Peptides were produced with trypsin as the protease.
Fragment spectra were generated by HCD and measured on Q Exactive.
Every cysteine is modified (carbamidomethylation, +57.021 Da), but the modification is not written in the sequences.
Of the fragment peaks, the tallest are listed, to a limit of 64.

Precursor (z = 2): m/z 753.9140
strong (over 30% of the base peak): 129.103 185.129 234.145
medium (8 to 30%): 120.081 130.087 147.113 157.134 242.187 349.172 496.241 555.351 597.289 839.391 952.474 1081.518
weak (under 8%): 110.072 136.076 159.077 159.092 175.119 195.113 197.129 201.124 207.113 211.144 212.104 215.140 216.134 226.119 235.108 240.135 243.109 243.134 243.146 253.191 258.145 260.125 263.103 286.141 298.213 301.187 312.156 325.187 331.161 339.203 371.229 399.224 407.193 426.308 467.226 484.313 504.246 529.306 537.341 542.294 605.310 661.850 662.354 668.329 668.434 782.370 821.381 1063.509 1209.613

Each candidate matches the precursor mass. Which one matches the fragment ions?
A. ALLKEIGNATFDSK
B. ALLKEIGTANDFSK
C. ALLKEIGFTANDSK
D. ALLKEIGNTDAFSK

A; ALLKEIGNATFDSK. Matched b and y ions: 18 for A, 15 for B, 15 for C and 15 for D.

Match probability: 99%
Assigned peaks:
- 147.11: y1 +K
- 234.15: y2 +S
- 349.17: y3 +D
- 496.24: y4 +F
- 597.29: y5 +T
- 668.33: y6 +A
- 782.37: y7 +N
- 839.39: y8 +G
- 952.47: y9 +I
- 1081.52: y10 +E
- 1209.61: y11 +K
- 605.31: y11^2
- 661.85: y12^2 +L
- 185.13: b2 +AL
- 298.21: b3 +L
- 426.31: b4 +K
- 555.35: b5 +E
- 668.43: b6 +I
- 129.10: y1-H2O
- 130.09: y1-NH3
- 216.13: y2-H2O
- 331.16: y3-H2O
- 821.38: y8-H2O
- 1063.51: y10-H2O
- 537.34: b5-H2O
- 157.13: a2
- 215.14: EI-CO internal
- 235.11: FD-CO internal
- 240.14: KE-H2O internal
- 242.19: LK internal
- 243.11: GNA internal
- 243.13: EI internal
- 258.15: KE internal
- 263.10: FD internal
- 371.23: LKE internal
- 484.31: LLKE internal
- 120.08: immonium F
- 662.35: y12^2 isotope